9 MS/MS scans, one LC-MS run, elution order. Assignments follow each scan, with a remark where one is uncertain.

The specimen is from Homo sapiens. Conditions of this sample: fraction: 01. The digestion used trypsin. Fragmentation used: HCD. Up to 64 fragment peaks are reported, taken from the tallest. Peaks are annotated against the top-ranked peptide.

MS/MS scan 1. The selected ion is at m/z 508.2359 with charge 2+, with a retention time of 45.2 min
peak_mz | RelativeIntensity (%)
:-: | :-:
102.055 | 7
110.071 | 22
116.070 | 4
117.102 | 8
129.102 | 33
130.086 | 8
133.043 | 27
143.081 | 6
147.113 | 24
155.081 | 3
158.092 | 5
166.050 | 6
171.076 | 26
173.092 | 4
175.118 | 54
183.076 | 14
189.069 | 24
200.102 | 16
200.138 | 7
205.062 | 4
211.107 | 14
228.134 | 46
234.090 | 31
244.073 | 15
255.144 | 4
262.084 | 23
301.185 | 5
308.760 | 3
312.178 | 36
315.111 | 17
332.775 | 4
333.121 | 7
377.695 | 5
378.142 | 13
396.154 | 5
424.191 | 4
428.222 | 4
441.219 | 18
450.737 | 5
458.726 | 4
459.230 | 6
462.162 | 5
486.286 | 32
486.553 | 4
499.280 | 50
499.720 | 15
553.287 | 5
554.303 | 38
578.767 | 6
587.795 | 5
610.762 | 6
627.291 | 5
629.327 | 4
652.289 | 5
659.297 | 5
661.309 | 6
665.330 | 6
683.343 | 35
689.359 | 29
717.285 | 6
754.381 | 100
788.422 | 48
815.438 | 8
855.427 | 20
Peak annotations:
  175.118 y1 +R
  312.178 y2 +H
  441.219 y3 +E
  554.303 y4 +I
  683.343 y5 +E
  754.381 y6 +A
  377.695 y6++
  855.427 y7 +T
  428.222 y7++
  262.084 b2 +C[Carbamidomethyl]T
  333.121 b3 +A
  462.162 b4 +E
  158.092 y1-NH3
  424.191 y3-NH3
  665.330 y5-H2O
  244.073 b2-H2O
  315.111 b3-H2O
  133.043 a1
  234.090 a2
  499.720 prec-NH3++
  155.081 int. TA-H2O
  173.092 int. TA
  102.055 E immonium
  110.071 H immonium
Proposed peptide: C[Carbamidomethyl]TAEIEHR
Match confidence: firm, 99%

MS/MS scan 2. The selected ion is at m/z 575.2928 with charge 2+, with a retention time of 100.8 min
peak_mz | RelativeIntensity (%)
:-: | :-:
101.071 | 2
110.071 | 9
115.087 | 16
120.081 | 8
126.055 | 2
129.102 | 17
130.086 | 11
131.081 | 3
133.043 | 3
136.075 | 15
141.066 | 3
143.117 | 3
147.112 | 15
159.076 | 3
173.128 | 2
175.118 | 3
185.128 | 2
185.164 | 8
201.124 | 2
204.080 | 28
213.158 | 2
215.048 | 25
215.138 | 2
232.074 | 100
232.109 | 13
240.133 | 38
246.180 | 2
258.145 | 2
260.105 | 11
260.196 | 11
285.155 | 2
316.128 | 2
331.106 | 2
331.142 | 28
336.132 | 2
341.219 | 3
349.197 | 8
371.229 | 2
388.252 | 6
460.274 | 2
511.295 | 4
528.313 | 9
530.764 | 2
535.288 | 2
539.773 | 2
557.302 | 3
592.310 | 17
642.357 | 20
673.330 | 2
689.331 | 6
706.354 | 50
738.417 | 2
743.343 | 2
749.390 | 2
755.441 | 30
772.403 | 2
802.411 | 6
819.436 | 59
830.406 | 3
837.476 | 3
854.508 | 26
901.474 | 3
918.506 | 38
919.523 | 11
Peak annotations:
  147.112 y1 +K
  260.196 y2 +L
  388.252 y3 +Q
  535.288 y4 +M[Oxidation]
  592.310 y5 +G
  706.354 y6 +N
  819.436 y7 +I
  918.506 y8 +V
  539.773 y9++ +C[Carbamidomethyl]
  232.074 b2 +AC[Carbamidomethyl]
  331.142 b3 +V
  129.102 y1-H2O
  130.086 y1-NH3
  371.229 y3-NH3
  528.313 y5-CH4SO
  642.357 y6-CH4SO
  689.331 y6-NH3
  755.441 y7-CH4SO
  802.411 y7-NH3
  854.508 y8-CH4SO
  901.474 y8-NH3
  204.080 a2
  185.164 int. VI-CO
  213.158 int. VI
  232.109 int. C[Carbamidomethyl]V-CO
  260.105 int. C[Carbamidomethyl]V
  285.155 int. ING
  101.071 Q immonium
  133.043 C(cam) immonium
Proposed peptide: AC[Carbamidomethyl]VINGM[Oxidation]QLK
Match confidence: firm, 99%

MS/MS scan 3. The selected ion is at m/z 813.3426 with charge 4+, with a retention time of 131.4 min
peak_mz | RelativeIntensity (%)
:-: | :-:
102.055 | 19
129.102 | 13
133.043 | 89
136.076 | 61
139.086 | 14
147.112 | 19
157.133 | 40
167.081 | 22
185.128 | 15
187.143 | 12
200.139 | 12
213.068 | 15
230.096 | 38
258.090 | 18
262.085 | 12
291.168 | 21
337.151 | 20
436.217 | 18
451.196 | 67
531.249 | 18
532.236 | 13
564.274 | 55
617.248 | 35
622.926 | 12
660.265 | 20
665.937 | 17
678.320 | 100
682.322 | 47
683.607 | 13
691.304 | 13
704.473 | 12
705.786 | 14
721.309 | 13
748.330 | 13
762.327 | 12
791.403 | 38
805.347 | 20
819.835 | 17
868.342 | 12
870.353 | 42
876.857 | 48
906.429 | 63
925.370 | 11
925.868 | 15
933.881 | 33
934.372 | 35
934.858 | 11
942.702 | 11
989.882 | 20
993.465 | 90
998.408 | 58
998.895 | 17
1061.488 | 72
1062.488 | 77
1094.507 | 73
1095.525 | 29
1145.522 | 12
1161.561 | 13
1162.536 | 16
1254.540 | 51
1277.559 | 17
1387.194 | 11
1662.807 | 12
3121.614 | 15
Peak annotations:
  147.112 y1 +K
  291.168 y3 +GS
  451.196 y4 +C[Carbamidomethyl]
  564.274 y5 +L
  678.320 y6 +N
  791.403 y7 +I
  906.429 y8 +D
  993.465 y9 +S
  1094.507 y10 +T
  1254.540 y11 +C[Carbamidomethyl]
  258.090 b2 +C[Carbamidomethyl]P
  705.786 b12++
  762.327 b13++ +I
  819.835 b14++ +D
  876.857 b15++ +N
  933.881 b16++ +N
  622.926 b16+++
  998.408 b17++ +E
  665.937 b17+++
  129.102 y1-H2O
  617.248 b11-NH3++
  868.342 b15-NH3++
  925.370 b16-NH3++
  989.882 b17-NH3++
  133.043 a1
  230.096 a2
  262.085 int. C[Carbamidomethyl]T
  102.055 E immonium
  925.868 b16-NH3++ isotope
Proposed peptide: C[Carbamidomethyl]PPGFTQHHTSC[Carbamidomethyl]IDNNEC[Carbamidomethyl]TSDINLC[Carbamidomethyl]GSK isolated at M+1
Match confidence: good, 90%

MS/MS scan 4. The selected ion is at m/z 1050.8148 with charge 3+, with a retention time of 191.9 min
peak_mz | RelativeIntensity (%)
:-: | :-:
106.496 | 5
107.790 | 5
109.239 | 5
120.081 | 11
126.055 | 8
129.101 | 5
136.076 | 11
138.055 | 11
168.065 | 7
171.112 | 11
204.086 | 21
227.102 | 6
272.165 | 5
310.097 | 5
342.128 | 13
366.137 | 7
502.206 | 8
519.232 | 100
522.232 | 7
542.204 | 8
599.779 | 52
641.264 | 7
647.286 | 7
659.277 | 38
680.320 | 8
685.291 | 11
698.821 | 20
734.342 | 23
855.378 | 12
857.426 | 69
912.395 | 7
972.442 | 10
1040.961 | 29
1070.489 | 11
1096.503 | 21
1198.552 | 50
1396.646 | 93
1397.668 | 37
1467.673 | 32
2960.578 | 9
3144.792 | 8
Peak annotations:
  519.232 y4
  647.286 y5 +Q
  857.426 y7 +PL
  972.442 y8 +D
  1198.552 y10 +PE
  599.779 y10++
  1396.646 y12 +PT
  698.821 y12++
  1467.673 y13 +A
  734.342 y13++
  1040.961 y19++
  659.277 b7
  1070.489 b11
  502.206 y4-NH3
  1096.503 y20-NH3++
  542.204 b6-H2O
  641.264 b7-H2O
  171.112 int. GL
  227.102 int. PE
  342.128 int. PED
  680.320 int. PEDPLQ
Proposed peptide: GC[Carbamidomethyl]GLGDVPVSQPC[Carbamidomethyl]GEGIAPTPEDPLQPSC[Carbamidomethyl]R
Match confidence: good, 90%

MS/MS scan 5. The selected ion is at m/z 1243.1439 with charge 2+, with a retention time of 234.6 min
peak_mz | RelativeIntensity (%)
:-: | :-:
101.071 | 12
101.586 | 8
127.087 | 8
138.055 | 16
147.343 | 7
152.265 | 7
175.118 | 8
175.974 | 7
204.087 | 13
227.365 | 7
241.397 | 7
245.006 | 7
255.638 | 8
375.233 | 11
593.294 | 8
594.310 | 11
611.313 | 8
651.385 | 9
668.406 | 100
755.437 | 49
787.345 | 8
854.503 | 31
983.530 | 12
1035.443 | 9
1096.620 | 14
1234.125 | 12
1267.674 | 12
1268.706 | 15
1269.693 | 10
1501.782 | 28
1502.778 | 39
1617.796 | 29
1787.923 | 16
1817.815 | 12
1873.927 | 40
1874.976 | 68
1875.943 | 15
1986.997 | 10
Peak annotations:
  175.118 y1 +R
  375.233 y3 +TV
  668.406 y6 +PPV
  755.437 y7 +S
  854.503 y8 +V
  1096.620 y10 +LE
  1501.782 y14
  611.313 b7
  651.385 y6-NH3
  593.294 b7-H2O
  127.087 a2
  1234.125 prec-NH3++
  101.071 Q immonium
  1502.778 y14 isotope
Proposed peptide: GPQTGGISGLDSFGNLEVSPPVTVR isolated at M+1
Match confidence: fair, 80%
Next best: GPQTGGISGLDSFGN[Deamidated]LEVSPPVTVR - speculative, 5%
The extra dalton could be deamidation or an isotope peak.

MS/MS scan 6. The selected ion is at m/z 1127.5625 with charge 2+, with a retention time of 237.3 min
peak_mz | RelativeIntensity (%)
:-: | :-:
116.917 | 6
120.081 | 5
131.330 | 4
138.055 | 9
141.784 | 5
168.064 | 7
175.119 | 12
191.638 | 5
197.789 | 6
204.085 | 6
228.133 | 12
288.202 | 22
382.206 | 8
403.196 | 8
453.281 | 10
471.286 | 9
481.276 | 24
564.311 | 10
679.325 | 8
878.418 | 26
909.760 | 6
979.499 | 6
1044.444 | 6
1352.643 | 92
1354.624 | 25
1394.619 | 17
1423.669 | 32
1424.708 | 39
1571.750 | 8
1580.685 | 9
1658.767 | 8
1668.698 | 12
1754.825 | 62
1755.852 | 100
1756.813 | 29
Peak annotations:
  175.119 y1 +R
  288.202 y2 +I
  564.311 y4 +FE
  1352.643 y11
  1423.669 y12 +A
  1754.825 y15 +PSF
  228.133 b3 +VAG
  481.276 b6-H2O
  403.196 int. PSFA
  120.081 F immonium
Proposed peptide: VAGLGTPSFAPYEANVDFEIR isolated at M+1
Match confidence: good, 90%

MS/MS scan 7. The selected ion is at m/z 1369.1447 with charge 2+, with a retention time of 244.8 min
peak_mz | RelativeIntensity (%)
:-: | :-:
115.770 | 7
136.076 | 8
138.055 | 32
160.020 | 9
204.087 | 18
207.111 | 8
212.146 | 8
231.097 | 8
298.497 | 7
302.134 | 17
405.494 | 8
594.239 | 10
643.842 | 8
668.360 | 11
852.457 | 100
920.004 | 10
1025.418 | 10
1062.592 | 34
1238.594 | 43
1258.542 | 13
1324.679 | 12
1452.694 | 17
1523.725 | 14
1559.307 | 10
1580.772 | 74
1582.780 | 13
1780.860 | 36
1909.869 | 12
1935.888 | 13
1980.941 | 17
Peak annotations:
  852.457 y7
  1062.592 y9 +PL
  1580.772 y14
  231.097 b2 +TE
  302.134 b3 +A
  594.239 b5 +YE
  1025.418 b9-H2O
  136.076 Y immonium
Proposed peptide: TEAYEYAQSLGAETC[Carbamidomethyl]PLPSFQVFK isolated at M+1
Match confidence: good, 85%
Next best: anything else - speculative, 15%

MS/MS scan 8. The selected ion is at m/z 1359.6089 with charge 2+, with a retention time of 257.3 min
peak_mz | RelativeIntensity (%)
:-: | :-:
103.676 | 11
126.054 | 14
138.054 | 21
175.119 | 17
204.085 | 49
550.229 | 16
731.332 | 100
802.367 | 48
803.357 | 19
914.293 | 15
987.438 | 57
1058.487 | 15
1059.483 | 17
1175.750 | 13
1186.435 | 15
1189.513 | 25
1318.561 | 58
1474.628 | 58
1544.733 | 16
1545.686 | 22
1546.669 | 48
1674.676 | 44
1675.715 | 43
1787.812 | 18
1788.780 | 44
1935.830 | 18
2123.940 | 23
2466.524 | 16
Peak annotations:
  175.119 y1 +R
  731.332 y6
  802.367 y7 +A
  987.438 y9 +GQ
  1058.487 y10 +A
  1189.513 y11 +M
  1318.561 y12 +E
  1545.686 y15 +AGV
  1787.812 b17
  1059.483 y10 isotope
Proposed peptide: FGQDFSTFLEAGVEMAGQAPSQEDR isolated at M+1
Match confidence: good, 85%
Next best: FGQ[Deamidated]DFSTFLEAGVEMAGQAPSQEDR - speculative, 5%
The extra dalton could be deamidation or an isotope peak.

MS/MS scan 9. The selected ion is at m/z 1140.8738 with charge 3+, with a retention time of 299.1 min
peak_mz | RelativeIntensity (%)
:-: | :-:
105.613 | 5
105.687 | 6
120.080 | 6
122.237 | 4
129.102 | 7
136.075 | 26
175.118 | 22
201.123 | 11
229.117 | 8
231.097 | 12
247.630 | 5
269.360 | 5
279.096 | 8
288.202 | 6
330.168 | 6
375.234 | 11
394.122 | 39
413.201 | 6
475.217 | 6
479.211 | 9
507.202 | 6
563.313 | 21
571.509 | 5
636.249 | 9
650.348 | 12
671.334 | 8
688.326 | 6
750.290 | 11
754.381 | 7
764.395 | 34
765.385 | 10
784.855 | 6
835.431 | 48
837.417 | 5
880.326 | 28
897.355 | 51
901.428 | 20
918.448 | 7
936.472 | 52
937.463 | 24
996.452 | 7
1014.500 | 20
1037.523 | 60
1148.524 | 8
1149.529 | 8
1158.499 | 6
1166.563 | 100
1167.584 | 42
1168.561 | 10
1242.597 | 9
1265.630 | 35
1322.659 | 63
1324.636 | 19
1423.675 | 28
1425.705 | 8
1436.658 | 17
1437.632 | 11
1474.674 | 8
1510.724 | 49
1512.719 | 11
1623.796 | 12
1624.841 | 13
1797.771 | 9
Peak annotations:
  175.118 y1 +R
  288.202 y2 +L
  375.234 y3 +S
  563.313 y5 +ST
  650.348 y6 +S
  764.395 y7 +N
  835.431 y8 +A
  936.472 y9 +T
  1037.523 y10 +T
  1166.563 y11 +E
  1265.630 y12 +V
  1322.659 y13 +G
  1423.675 y14 +T
  1510.724 y15 +S
  1623.796 y16 +I
  279.096 b2 +YD
  394.122 b3 +D
  507.202 b4 +I
  636.249 b5 +E
  750.290 b6 +N
  897.355 b7 +F
  1436.658 b12
  1797.771 b15 +MTE
  918.448 y9-H2O
  1149.529 y11-NH3
  880.326 b7-NH3
  479.211 a4
  201.123 int. LS
  229.117 int. DI
  231.097 int. TE
  330.168 int. LSE
  475.217 int. ELMT
  120.080 F immonium
  136.075 Y immonium
Proposed peptide: YDDIENFPLSELMTEISTGVETTANSSTSLR
Match confidence: firm, 99%